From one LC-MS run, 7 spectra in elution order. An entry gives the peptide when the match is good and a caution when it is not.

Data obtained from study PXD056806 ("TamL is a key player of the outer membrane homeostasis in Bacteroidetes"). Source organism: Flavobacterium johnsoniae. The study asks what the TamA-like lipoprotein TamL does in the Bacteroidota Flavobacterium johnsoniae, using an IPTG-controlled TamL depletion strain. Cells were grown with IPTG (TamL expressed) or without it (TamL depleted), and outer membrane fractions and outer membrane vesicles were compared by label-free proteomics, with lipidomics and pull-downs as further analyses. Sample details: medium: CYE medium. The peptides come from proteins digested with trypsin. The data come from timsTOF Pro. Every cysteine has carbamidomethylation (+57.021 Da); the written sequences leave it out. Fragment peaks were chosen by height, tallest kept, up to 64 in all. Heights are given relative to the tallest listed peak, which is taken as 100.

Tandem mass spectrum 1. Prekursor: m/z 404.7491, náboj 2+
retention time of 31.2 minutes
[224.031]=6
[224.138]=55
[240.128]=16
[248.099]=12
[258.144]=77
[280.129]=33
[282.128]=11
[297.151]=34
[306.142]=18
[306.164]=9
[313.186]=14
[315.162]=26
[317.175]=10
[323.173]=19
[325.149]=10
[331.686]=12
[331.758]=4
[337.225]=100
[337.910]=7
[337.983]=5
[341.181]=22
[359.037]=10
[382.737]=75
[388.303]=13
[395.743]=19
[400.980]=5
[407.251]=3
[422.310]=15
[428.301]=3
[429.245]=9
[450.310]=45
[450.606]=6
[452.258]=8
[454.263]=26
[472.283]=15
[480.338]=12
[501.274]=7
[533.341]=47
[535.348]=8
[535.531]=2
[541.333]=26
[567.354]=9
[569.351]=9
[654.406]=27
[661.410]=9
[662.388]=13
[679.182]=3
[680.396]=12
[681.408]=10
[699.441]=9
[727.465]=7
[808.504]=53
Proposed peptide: unknown

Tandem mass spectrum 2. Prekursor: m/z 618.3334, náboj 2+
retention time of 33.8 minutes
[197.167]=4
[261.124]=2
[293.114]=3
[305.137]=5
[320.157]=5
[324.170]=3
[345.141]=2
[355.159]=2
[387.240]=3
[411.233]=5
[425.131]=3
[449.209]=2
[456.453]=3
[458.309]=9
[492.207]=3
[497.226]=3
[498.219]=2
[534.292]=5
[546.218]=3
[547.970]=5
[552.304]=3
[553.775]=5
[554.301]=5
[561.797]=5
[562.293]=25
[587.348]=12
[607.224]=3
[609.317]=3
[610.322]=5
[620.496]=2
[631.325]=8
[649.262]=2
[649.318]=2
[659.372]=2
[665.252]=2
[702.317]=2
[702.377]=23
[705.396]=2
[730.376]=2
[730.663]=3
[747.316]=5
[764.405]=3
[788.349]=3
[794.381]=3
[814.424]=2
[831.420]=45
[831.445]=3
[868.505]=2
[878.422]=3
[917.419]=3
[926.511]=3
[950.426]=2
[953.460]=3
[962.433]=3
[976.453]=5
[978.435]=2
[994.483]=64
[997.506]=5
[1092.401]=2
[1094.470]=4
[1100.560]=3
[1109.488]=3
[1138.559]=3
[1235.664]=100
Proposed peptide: none found

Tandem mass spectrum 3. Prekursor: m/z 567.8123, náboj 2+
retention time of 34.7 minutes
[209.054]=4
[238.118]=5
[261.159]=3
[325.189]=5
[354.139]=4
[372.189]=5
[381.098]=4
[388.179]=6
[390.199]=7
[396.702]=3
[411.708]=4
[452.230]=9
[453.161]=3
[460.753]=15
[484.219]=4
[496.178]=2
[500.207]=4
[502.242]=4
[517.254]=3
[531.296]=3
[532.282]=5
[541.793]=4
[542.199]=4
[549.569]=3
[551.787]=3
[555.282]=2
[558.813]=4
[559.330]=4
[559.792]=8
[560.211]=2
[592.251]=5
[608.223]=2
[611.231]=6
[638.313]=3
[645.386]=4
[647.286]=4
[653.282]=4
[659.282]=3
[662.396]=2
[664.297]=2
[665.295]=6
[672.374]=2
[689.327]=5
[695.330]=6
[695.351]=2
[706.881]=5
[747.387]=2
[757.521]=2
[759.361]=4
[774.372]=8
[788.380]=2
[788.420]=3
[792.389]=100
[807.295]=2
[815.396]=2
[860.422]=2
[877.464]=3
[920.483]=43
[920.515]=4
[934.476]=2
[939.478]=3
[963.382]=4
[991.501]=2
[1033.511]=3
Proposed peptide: no confident match

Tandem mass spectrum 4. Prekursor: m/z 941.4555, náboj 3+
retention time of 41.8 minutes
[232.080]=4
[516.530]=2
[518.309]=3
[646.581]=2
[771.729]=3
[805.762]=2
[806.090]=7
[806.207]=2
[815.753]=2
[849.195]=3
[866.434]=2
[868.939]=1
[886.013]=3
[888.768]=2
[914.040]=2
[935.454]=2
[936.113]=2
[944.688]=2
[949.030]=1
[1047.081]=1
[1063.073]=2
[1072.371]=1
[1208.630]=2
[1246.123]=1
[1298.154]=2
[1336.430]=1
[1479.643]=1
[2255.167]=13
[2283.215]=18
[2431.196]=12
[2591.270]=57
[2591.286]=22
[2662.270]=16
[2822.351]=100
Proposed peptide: unassigned

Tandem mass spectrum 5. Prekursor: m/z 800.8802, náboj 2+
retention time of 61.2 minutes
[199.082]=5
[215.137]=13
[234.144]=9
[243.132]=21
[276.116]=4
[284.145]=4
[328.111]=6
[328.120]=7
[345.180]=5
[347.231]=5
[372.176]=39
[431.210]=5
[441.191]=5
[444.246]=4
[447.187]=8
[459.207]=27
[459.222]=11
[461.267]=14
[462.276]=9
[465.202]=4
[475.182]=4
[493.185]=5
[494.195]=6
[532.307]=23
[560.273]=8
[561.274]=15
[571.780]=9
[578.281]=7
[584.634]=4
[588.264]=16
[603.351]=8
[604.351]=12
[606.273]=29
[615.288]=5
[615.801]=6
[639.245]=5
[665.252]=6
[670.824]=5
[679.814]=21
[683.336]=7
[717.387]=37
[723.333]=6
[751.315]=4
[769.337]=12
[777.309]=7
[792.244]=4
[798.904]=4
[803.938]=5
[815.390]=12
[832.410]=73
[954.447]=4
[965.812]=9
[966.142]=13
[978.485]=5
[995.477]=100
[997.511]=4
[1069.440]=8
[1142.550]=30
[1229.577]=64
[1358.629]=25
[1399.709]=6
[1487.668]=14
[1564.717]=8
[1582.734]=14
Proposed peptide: no peptide assigned

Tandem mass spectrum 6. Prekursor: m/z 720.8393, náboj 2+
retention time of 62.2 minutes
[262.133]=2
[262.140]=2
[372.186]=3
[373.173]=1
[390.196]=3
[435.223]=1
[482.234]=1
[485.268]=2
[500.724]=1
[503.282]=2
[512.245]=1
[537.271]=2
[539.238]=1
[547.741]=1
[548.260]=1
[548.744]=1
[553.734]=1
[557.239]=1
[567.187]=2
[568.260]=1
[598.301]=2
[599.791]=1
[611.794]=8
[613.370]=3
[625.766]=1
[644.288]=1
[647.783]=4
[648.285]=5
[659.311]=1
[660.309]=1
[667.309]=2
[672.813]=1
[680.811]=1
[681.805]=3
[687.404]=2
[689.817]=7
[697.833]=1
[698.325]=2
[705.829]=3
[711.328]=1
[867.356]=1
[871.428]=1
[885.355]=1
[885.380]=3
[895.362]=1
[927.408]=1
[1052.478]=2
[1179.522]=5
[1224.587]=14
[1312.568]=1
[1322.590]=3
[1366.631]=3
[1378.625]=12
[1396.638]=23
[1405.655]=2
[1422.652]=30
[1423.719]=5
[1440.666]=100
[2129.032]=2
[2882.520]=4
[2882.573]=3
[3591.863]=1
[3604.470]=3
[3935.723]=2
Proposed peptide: unknown

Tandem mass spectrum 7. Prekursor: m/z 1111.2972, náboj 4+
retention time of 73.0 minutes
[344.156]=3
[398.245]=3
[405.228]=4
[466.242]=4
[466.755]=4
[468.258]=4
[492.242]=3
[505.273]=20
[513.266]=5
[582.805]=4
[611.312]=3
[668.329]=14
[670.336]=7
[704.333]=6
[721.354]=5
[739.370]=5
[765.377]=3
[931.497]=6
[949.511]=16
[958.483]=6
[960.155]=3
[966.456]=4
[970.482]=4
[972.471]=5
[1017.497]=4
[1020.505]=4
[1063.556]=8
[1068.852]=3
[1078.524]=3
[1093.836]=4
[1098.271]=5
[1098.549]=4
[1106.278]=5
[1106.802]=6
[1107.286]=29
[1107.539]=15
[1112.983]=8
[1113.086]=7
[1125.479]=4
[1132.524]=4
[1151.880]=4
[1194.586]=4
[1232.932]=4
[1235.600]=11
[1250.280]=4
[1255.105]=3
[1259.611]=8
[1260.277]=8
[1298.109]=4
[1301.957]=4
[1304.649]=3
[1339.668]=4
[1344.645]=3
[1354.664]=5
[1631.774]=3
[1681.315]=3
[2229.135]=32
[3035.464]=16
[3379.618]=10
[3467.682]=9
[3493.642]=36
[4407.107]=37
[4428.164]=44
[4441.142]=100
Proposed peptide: no reliable match